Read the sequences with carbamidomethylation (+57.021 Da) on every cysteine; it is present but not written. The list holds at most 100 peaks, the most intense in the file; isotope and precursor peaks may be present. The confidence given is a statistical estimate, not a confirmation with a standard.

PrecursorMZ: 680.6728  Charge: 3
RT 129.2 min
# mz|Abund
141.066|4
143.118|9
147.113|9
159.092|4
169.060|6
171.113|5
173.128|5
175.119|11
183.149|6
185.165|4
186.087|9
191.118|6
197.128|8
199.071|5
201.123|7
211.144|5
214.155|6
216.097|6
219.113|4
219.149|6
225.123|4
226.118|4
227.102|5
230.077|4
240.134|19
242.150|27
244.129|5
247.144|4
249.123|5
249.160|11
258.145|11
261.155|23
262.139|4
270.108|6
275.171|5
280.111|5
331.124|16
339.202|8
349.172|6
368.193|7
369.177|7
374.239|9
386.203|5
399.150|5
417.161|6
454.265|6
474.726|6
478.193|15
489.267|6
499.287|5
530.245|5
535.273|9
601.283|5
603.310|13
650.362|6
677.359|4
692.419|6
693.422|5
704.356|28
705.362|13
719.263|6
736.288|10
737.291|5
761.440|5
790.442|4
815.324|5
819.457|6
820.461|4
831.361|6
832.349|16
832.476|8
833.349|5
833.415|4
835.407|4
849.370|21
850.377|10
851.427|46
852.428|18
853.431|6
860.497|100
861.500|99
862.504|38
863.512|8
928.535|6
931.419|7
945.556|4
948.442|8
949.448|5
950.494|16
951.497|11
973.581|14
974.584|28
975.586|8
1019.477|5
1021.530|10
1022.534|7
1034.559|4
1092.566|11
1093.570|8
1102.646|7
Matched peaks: 147.113 y1, 169.060 b2-NH3, 186.087 b2, 242.150 int. VAA, 244.129 y2-NH3, 261.155 y2, 331.124 int. NTD, 374.239 y3, 478.193 int. FTND, 489.267 y4, 603.310 y5, 704.356 y6, 705.362 y6 isotope, 719.263 b7-NH3, 736.288 b7, 737.291 b7 isotope, 831.361 b8-H2O, 832.349 b8-NH3, 833.349 b8-NH3 isotope, 833.415 y7-H2O, 849.370 b8, 850.377 b8 isotope, 851.427 y7, 852.428 y7 isotope, 853.431 y7 2nd isotope, 931.419 b9-NH3, 948.442 b9, 949.448 b9 isotope, 950.494 y8, 951.497 y8 isotope, 1019.477 b10, 1021.530 y9, 1022.534 y9 isotope, 1092.566 y10, 1093.570 y10 isotope
Likeliest peptide: ANNTDYGLVAAVFTNDINK, 0.99
Modified residues: none
Precursor mass error: +0.3 ppm
Intensity explained: 39%
Cleavages seen: 13 of 18
Residues whose order the peaks leave open: A1-N2, N3-G7

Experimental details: Species sampled: Dicentrarchus labrax. Sample details: material: liver; time: 85 days of feeding. Peptides were generated by digestion with trypsin. Mass spectrometer used: Q Exactive.